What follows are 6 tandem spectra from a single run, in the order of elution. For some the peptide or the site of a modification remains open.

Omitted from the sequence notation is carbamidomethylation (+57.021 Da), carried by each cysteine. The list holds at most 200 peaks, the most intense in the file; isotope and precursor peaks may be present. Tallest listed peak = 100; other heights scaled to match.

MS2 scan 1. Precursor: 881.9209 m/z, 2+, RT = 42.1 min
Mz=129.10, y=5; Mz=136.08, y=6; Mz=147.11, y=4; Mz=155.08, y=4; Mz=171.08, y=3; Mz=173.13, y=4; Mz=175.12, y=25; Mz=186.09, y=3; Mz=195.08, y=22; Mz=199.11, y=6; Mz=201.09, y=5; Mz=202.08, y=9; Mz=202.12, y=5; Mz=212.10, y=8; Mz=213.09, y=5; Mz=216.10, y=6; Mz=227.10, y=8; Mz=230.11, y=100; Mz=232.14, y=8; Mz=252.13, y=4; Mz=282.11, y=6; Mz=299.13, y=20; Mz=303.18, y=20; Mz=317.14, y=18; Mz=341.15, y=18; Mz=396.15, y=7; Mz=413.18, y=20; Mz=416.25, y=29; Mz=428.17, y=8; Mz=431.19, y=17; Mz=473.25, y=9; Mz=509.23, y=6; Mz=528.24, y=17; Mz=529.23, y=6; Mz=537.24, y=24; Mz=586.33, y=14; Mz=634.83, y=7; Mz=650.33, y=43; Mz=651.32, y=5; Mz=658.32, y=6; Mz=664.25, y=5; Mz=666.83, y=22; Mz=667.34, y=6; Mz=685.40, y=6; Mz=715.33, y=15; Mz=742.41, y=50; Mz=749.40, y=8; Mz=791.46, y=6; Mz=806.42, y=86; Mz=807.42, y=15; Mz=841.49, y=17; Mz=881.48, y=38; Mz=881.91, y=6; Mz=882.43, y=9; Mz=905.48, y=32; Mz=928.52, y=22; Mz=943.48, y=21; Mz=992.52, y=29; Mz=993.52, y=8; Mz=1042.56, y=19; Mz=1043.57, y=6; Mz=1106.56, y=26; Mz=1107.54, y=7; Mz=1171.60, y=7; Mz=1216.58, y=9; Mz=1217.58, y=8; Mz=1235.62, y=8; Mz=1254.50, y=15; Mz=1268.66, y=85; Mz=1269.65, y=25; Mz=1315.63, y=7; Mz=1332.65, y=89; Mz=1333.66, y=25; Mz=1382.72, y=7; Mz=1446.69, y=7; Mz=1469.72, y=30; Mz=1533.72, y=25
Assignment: SAASGGEGVFCIKH(ox)GGGR
Confidence: 35%
Next best: anything else (65%)
Explained peaks: 175.12: y1, 202.08: internal SGG, 202.12: a3, 212.10: b3-H2O, 216.10: internal ASG, 230.11: b3, 232.14: y2, 299.13: b4-H2O, 317.14: b4, 413.18: b6-H2O, 431.19: b6, 658.32: y12-NH3++, 666.83: y12++, 667.34: y12++ 13C, 715.33: y14-NH3++, 881.91: prec++, 1315.63: y12-NH3, 1332.65: y12, 1333.66: y12 13C, 1446.69: y14, 1533.72: y15

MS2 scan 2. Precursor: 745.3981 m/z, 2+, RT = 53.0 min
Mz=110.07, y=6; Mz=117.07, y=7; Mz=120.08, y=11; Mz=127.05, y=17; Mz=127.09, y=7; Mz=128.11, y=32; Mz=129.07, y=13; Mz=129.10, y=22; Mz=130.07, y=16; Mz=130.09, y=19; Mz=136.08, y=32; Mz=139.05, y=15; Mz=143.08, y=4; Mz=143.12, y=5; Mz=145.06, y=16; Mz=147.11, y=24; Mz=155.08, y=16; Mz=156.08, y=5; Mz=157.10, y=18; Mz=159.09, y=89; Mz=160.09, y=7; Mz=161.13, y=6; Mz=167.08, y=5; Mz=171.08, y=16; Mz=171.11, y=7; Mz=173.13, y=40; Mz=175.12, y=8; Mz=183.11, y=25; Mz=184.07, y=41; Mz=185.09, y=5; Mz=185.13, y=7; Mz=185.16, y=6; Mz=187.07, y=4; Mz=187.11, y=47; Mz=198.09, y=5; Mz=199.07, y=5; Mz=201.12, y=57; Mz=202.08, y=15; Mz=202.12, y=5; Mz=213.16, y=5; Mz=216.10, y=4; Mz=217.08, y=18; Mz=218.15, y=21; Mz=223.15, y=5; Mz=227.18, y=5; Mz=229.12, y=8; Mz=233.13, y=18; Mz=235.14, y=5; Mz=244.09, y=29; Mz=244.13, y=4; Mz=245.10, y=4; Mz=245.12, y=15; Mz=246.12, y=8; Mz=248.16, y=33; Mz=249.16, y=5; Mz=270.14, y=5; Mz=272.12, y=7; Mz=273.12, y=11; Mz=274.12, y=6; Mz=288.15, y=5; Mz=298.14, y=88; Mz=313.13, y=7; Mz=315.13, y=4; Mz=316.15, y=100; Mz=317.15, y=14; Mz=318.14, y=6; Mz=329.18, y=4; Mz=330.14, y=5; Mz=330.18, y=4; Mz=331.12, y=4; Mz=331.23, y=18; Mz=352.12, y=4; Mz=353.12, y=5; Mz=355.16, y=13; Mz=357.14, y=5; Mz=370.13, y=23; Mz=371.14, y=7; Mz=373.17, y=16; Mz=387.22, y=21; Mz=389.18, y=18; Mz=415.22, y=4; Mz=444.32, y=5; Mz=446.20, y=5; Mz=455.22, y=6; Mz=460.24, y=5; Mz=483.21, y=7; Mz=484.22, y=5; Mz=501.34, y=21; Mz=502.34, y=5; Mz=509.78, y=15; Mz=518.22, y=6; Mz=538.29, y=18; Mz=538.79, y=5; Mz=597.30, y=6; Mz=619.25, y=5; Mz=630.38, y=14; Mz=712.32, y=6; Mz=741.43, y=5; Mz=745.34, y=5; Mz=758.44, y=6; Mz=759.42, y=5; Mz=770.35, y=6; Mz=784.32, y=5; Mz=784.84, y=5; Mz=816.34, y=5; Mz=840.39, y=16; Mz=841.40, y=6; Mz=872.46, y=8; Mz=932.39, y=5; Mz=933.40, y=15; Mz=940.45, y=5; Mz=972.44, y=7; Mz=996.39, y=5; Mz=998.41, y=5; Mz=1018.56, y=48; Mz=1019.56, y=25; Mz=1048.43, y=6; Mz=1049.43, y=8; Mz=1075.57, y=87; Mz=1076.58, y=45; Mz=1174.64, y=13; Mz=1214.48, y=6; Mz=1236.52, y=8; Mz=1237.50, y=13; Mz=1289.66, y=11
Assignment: VTDVGPYQEGLLAK
Confidence: 99%
Next best: none
Explained peaks: 127.09: internal GP-CO, 129.10: y1-H2O, 130.09: y1-NH3, 136.08: immonium Y, 143.12: internal GL-CO, 147.11: y1, 155.08: internal GP, 157.10: internal VG, 171.11: internal GL, 173.13: a2, 183.11: b2-H2O, 185.13: internal LA, 187.07: internal EG, 199.07: internal TD-H2O, 201.12: b2, 202.12: b2 13C, 217.08: internal TD, 218.15: y2, 227.18: internal LL, 272.12: internal DVG, 288.15: a3, 298.14: b3-H2O, 316.15: b3, 317.15: b3 13C, 318.14: internal GPY, 331.23: y3, 373.17: internal TDVG, 387.22: a4, 389.18: internal PYQ, 415.22: b4, 444.32: y4, 446.20: internal GPYQ, 501.34: y5, 502.34: y5 13C, 509.78: y9++, 518.22: internal PYQE, 538.29: y10++, 538.79: y10++ 13C, 630.38: y6, 758.44: y7, 972.44: b9-NH3, 1018.56: y9, 1019.56: y9 13C, 1075.57: y10, 1076.58: y10 13C, 1174.64: y11, 1289.66: y12

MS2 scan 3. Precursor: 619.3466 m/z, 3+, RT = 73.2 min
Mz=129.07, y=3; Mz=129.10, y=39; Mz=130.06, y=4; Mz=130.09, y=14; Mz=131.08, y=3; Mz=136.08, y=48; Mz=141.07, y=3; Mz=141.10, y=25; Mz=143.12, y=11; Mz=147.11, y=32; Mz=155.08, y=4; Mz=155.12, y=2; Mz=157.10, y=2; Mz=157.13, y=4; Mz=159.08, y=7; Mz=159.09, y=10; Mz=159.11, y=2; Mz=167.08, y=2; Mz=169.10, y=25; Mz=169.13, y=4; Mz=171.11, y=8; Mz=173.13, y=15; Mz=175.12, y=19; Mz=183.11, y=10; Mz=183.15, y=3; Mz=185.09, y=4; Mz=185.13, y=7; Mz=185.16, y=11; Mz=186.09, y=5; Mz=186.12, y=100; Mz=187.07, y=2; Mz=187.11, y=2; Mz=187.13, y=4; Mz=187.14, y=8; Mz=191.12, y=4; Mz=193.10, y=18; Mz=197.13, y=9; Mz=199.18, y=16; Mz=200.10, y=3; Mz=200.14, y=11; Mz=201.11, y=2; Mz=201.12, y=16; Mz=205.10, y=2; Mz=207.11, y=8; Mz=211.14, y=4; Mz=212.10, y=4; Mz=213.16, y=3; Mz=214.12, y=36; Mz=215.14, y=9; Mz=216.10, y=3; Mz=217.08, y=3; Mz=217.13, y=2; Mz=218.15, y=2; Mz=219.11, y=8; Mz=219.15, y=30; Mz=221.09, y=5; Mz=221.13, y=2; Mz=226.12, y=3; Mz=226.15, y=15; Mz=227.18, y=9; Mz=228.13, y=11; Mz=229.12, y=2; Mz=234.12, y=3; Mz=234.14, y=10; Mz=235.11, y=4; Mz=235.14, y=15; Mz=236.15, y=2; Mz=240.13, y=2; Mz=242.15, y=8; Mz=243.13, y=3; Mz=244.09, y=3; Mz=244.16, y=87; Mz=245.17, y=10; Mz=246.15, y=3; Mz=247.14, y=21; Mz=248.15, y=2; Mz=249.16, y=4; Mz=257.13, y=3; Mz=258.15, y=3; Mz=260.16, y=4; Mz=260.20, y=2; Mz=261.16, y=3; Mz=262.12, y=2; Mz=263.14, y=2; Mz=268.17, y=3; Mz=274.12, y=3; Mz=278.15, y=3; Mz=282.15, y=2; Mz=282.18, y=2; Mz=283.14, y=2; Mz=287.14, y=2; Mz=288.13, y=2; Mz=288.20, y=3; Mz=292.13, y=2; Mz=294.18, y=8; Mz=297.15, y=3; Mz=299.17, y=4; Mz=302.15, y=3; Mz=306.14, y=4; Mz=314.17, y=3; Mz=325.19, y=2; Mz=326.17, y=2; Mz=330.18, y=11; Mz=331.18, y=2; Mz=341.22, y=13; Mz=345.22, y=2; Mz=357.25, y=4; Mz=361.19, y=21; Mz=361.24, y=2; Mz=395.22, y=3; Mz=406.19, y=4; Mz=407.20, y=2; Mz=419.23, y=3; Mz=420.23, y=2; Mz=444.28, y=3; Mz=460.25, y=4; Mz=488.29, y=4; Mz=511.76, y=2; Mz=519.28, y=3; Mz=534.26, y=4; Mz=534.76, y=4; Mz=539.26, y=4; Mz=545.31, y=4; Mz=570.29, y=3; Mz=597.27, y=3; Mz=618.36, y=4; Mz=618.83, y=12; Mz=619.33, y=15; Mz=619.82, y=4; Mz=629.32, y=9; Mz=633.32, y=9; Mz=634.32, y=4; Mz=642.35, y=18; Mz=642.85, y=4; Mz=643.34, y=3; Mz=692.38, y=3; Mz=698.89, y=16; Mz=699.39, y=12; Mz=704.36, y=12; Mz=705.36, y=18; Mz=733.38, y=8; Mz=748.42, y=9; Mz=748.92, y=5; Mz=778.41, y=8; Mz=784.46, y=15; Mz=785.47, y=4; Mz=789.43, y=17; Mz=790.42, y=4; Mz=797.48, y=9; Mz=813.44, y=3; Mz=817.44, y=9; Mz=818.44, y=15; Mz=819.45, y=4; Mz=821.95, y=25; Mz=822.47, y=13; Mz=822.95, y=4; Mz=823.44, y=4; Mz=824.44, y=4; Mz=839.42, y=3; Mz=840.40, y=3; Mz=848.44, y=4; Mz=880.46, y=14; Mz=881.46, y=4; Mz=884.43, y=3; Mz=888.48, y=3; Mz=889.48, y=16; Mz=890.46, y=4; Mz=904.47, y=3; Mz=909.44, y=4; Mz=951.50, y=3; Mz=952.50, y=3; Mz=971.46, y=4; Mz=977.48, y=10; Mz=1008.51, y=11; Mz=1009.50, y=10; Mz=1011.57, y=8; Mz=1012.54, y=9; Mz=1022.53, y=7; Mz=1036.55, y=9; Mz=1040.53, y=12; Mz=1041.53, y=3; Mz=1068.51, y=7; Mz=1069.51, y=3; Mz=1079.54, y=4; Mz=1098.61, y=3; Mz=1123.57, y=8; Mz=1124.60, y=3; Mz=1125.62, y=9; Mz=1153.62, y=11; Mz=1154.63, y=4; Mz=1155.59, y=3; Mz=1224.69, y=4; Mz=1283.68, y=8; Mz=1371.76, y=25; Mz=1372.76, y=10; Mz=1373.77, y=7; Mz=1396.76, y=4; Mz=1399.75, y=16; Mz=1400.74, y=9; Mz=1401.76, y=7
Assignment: NVFVIGQGNRPMVSLPK
Confidence: 90%
Next best: none
Explained peaks: 129.10: y1-H2O, 130.09: y1-NH3, 147.11: y1, 186.12: a2, 187.13: a2 13C, 214.12: b2, 226.15: y2-H2O, 244.16: y2, 245.17: y2 13C, 299.17: internal IGQ, 357.25: y3, 361.19: b3, 444.28: y4, 460.25: b4, 642.35: y12++, 642.85: y12++ 13C, 698.89: y13++, 748.42: y14++, 748.92: y14++ 13C, 813.44: y15-NH3++, 821.95: y15++, 1098.61: y10, 1283.68: y12, 1396.76: y13

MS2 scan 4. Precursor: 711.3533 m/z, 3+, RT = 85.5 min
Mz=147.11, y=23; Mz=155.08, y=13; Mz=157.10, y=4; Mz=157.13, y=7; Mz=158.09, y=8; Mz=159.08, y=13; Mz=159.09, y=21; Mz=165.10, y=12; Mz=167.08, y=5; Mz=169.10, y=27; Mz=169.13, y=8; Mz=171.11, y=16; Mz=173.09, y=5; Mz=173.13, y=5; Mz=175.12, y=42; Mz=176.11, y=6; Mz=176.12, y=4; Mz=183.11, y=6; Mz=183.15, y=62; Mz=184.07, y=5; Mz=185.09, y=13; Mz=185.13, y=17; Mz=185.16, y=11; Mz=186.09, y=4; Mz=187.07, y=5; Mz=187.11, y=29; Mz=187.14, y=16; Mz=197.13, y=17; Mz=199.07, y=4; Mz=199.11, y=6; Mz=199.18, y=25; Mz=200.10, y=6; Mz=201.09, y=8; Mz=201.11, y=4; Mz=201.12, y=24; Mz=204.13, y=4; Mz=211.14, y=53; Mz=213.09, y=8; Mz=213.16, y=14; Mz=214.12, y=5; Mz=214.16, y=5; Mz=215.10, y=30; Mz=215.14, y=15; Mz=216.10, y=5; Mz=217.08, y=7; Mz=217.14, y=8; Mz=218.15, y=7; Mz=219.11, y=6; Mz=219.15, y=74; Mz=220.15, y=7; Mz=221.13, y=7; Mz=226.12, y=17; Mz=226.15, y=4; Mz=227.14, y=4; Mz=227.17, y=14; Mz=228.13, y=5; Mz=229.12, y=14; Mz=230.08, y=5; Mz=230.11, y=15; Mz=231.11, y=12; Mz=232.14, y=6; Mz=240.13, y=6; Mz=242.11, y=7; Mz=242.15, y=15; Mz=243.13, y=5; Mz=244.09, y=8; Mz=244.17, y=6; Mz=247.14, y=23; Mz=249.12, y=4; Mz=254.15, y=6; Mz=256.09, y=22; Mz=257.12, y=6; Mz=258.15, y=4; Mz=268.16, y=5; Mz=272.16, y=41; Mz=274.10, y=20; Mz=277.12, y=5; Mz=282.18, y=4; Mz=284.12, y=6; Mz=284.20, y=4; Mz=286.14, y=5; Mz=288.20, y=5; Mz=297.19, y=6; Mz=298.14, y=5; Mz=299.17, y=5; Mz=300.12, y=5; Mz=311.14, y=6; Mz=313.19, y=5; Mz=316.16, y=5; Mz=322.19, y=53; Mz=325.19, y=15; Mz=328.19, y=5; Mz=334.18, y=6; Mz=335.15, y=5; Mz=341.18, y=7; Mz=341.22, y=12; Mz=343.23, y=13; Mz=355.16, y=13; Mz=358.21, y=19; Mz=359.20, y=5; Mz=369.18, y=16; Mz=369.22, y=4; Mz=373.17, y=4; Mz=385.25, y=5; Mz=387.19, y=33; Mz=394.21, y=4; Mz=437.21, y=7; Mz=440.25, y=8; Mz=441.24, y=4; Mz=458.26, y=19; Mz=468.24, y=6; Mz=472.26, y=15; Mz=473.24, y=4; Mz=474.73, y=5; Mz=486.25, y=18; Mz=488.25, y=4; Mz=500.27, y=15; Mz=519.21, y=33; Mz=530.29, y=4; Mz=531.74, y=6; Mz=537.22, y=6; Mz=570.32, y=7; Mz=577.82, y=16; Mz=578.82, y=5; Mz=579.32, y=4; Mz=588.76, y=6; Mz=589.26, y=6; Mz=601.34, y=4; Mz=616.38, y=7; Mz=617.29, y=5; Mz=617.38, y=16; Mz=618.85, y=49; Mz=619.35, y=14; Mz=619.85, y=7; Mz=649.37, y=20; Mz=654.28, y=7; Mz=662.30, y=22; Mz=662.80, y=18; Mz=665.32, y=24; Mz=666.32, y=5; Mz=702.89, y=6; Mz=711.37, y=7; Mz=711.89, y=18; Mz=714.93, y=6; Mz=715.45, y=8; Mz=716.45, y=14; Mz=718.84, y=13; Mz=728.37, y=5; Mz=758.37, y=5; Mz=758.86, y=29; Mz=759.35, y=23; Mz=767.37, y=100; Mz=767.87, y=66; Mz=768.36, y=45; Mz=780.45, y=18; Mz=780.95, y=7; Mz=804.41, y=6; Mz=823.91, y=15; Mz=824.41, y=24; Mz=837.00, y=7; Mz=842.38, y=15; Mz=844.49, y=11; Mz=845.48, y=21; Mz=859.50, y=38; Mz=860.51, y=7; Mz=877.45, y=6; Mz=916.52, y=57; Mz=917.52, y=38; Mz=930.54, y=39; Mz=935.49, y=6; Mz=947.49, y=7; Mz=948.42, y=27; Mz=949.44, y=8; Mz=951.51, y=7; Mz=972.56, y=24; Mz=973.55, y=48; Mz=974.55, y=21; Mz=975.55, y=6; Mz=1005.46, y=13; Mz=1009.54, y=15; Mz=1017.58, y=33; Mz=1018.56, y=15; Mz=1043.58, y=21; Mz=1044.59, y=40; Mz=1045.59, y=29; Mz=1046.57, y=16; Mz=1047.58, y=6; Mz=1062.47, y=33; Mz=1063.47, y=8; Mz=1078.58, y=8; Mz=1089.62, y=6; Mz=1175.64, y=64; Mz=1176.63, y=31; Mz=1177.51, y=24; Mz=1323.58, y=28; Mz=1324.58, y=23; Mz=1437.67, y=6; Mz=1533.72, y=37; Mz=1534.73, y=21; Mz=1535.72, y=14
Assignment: VDTGLIPLFNGGPGEKW(ox)CR
Confidence: 65%
Next best: VDTGLIPLFNGGP(ox)GEKWCR (5%); anything else (30%)
Explained peaks under the best match: 158.09: y1-NH3, 159.09: immonium W, 175.12: y1, 176.12: y1 13C, 187.11: a2, 215.10: b2, 254.15: internal TGL-H2O, 256.09: internal DTG-H2O, 272.16: internal TGL, 274.10: internal DTG, 284.12: internal PGE, 284.20: internal GLI, 298.14: b3-H2O, 335.15: y2, 355.16: b4-H2O, 358.21: internal PLF, 373.17: b4, 385.25: internal TGLI, 387.19: internal DTGL, 458.26: a5, 468.24: b5-H2O, 486.25: b5, 519.21: y3-H2O, 531.74: y9++, 537.22: y3, 588.76: y10++, 662.30: y11++, 662.80: y11++ 13C, 665.32: y4, 666.32: y4 13C, 718.84: y12++, 767.37: y13++, 767.87: y13++ 13C, 823.91: y14++, 824.41: y14++ 13C, 948.42: y7, 1062.47: y9, 1063.47: y9 13C, 1323.58: y11, 1324.58: y11 13C, 1533.72: y13, 1534.73: y13 13C, 1535.72: y13 13C2

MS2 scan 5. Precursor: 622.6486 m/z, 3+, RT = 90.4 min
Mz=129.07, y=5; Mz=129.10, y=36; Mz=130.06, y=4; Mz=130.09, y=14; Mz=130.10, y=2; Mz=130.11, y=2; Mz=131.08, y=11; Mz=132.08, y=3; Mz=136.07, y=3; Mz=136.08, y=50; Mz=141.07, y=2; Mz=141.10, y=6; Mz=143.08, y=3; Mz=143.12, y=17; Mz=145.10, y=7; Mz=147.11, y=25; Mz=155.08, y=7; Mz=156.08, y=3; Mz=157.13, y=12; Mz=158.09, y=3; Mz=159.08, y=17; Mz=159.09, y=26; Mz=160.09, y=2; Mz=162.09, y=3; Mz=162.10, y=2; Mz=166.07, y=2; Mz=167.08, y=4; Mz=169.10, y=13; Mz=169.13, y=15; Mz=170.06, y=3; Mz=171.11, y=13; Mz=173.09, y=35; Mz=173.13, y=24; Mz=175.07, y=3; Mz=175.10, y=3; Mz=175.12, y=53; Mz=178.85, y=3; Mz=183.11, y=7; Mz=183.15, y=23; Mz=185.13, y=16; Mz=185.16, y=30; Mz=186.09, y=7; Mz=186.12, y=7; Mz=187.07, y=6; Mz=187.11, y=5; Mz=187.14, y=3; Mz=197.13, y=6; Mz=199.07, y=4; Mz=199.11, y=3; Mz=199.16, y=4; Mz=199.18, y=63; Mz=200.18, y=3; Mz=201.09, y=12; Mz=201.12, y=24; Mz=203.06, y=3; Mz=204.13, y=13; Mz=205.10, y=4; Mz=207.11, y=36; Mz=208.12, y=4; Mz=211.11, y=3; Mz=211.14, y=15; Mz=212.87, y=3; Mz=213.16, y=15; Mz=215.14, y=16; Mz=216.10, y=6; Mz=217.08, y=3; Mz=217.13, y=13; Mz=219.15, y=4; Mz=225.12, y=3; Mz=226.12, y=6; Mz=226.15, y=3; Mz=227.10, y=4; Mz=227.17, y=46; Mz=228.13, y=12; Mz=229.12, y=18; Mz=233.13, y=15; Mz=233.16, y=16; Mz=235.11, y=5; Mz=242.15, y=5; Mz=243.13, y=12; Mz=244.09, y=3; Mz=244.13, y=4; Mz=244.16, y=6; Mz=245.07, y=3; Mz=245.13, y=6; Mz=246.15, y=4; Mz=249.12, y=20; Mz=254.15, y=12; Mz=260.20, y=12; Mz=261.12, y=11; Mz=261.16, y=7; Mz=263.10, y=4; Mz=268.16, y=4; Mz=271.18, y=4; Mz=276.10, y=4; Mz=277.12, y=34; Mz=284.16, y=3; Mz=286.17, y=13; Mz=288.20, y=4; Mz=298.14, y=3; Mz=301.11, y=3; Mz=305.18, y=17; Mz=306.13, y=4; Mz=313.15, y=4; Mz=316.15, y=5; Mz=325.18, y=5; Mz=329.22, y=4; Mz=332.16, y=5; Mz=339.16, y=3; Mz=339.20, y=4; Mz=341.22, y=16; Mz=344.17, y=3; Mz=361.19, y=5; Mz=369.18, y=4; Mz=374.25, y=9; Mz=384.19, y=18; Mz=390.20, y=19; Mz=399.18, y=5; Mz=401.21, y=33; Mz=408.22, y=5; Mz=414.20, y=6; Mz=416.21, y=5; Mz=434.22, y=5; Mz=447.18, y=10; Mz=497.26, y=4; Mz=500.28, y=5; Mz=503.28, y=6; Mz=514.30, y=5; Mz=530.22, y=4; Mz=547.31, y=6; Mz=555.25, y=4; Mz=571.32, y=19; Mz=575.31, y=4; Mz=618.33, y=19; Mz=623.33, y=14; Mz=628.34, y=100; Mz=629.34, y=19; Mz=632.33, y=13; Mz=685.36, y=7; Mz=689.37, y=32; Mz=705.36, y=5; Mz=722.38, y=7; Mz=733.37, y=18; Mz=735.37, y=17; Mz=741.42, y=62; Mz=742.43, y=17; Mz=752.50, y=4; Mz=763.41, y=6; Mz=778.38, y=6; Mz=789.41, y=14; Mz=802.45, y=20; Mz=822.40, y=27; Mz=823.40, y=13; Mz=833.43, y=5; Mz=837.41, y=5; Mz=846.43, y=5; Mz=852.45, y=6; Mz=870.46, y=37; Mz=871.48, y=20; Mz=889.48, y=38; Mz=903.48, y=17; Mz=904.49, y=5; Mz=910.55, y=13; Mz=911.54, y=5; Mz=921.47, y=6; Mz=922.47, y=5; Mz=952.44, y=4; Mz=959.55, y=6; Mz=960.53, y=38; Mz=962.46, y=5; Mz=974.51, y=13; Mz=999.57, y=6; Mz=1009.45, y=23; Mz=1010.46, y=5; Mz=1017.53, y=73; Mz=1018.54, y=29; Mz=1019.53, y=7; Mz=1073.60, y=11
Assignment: VLPFSDTMAGLTNEELK as its M+1 isotope
Confidence: 90%
Next best: none
Explained peaks: 129.10: y1-H2O, 130.09: y1-NH3, 147.11: y1, 185.16: a2, 213.16: b2, 260.20: y2, 632.33: y5, 733.37: y6, 903.48: y8, 904.49: y8 13C, 962.46: b9, 974.51: y9

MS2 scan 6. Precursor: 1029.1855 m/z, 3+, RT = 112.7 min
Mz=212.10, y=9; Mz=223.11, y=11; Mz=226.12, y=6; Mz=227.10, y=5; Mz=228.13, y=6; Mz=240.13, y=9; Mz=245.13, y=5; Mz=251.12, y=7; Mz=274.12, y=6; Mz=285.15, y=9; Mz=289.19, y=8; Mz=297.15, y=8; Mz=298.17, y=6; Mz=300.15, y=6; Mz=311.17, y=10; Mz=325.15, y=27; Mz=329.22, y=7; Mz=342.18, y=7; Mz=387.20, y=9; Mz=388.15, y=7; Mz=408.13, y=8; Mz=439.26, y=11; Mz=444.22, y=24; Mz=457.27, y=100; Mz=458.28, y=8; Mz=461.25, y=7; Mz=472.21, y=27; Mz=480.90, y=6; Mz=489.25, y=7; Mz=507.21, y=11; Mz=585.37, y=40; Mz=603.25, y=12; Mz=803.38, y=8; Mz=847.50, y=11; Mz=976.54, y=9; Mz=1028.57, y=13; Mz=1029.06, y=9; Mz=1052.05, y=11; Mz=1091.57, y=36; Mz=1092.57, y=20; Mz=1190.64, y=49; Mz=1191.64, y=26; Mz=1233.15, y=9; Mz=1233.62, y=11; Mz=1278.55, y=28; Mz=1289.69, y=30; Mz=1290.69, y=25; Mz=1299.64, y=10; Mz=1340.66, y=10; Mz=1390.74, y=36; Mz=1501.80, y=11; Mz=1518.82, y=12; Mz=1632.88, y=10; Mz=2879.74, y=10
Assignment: GNLGFMFTNGDLGELQTVVDEYVKPAAAK as its M+1 isotope
Confidence: 55%
Next best: GNLGFMFTN(deam)GDLGELQTVVDEYVKPAAAK (40%)
Explained peaks under the best match: 228.13: internal NL, 240.13: internal PAA, 285.15: b3, 289.19: y3, 300.15: internal LGE, 311.17: internal PAAA, 325.15: b4-NH3, 342.18: b4, 388.15: internal TNGD, 457.27: y5, 458.28: y5 13C, 461.25: a5, 472.21: b5-NH3, 489.25: b5, 507.21: internal VDEY, 585.37: y6, 603.25: b6-NH3, 847.50: y8, 976.54: y9, 1052.05: y20++, 1091.57: y10, 1092.57: y10 13C, 1190.64: y11, 1191.64: y11 13C, 1390.74: y13, 1501.80: y14-NH3, 1518.82: y14

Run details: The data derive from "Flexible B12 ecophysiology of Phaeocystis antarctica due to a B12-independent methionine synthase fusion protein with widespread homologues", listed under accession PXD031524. Sample organism: Phaeocystis antarctica. Proteolytic enzyme: trypsin. The instrument was Q Exactive.